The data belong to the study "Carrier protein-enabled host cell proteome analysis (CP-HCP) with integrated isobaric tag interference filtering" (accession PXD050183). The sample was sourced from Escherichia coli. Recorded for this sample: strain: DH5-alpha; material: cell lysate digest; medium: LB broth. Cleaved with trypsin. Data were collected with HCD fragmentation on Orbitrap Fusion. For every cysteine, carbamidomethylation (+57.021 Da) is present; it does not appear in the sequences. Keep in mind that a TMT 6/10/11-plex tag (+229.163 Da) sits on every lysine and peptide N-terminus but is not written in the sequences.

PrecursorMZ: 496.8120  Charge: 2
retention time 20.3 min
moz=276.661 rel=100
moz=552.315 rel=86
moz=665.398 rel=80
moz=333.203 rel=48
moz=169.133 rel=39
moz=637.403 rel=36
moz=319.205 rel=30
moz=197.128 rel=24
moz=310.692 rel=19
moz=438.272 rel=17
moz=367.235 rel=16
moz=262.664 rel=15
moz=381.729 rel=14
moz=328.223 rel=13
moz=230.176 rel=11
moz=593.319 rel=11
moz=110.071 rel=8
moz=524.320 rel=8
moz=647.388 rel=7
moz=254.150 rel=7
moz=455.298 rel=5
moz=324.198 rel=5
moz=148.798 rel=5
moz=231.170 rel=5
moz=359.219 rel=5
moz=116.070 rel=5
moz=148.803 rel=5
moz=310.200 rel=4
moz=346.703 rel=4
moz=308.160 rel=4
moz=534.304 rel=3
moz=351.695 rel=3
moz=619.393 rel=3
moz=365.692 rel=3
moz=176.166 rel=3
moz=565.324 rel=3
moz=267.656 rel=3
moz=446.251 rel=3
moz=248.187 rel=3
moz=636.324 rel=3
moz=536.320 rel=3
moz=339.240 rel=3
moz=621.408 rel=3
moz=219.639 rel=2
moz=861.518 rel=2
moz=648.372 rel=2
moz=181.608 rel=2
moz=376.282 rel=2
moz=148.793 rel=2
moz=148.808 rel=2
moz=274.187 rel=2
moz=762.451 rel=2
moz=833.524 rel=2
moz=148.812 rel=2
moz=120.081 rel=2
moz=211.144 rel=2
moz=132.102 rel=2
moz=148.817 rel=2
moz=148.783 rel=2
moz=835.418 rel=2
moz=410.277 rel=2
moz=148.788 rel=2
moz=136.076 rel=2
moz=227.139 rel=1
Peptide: HANLPVL
ID confidence: 99%
Alternatives: none close
Molecular formula: C43[13C]4H78N11[15N]O11
Error: +7.7 ppm
Matched intensity: 59%
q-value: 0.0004
Protein: Universal stress protein G (uspG, Q8XBT3)
Residues: 133-139
Measured neutral mass: 991.609 Da
Termini: one end was not made by the enzyme
Assignments:
moz=276.661 rel=100 ion=unassigned
moz=552.315 rel=86 ion=b3
moz=665.398 rel=80 ion=b4
moz=333.203 rel=48 ion=b4++
moz=169.133 rel=39 ion=int PV-CO
moz=637.403 rel=36 ion=a4
moz=319.205 rel=30 ion=unassigned
moz=197.128 rel=24 ion=int PV
moz=310.692 rel=19 ion=unassigned
moz=438.272 rel=17 ion=b2
moz=367.235 rel=16 ion=b1
moz=262.664 rel=15 ion=unassigned
moz=381.729 rel=14 ion=b5++
moz=328.223 rel=13 ion=y3
moz=230.176 rel=11 ion=unassigned
moz=593.319 rel=11 ion=unassigned
moz=110.071 rel=8 ion=immonium H
moz=524.320 rel=8 ion=a3
moz=647.388 rel=7 ion=b4-H2O
moz=254.150 rel=7 ion=unassigned
moz=455.298 rel=5 ion=unassigned
moz=324.198 rel=5 ion=b4-H2O++
moz=148.798 rel=5 ion=unassigned
moz=231.170 rel=5 ion=y2
moz=359.219 rel=5 ion=unassigned
moz=116.070 rel=5 ion=unassigned
moz=148.803 rel=5 ion=unassigned
moz=310.200 rel=4 ion=unassigned
moz=346.703 rel=4 ion=unassigned
moz=308.160 rel=4 ion=unassigned
moz=534.304 rel=3 ion=b3-H2O
moz=351.695 rel=3 ion=unassigned
moz=619.393 rel=3 ion=unassigned
moz=365.692 rel=3 ion=unassigned
moz=176.166 rel=3 ion=unassigned
moz=565.324 rel=3 ion=unassigned
moz=267.656 rel=3 ion=unassigned
moz=446.251 rel=3 ion=unassigned
moz=248.187 rel=3 ion=unassigned
moz=636.324 rel=3 ion=unassigned
moz=536.320 rel=3 ion=unassigned
moz=339.240 rel=3 ion=a1
moz=621.408 rel=3 ion=unassigned
moz=219.639 rel=2 ion=unassigned
moz=861.518 rel=2 ion=b6
moz=648.372 rel=2 ion=b4-NH3
moz=181.608 rel=2 ion=unassigned
moz=376.282 rel=2 ion=unassigned
moz=148.793 rel=2 ion=unassigned
moz=148.808 rel=2 ion=unassigned
moz=274.187 rel=2 ion=unassigned
moz=762.451 rel=2 ion=b5
moz=833.524 rel=2 ion=a6
moz=148.812 rel=2 ion=unassigned
moz=120.081 rel=2 ion=unassigned
moz=211.144 rel=2 ion=int LP
moz=132.102 rel=2 ion=y1
moz=148.817 rel=2 ion=unassigned
moz=148.783 rel=2 ion=unassigned
moz=835.418 rel=2 ion=unassigned
moz=410.277 rel=2 ion=a2
moz=148.788 rel=2 ion=unassigned
moz=136.076 rel=2 ion=unassigned
moz=227.139 rel=1 ion=unassigned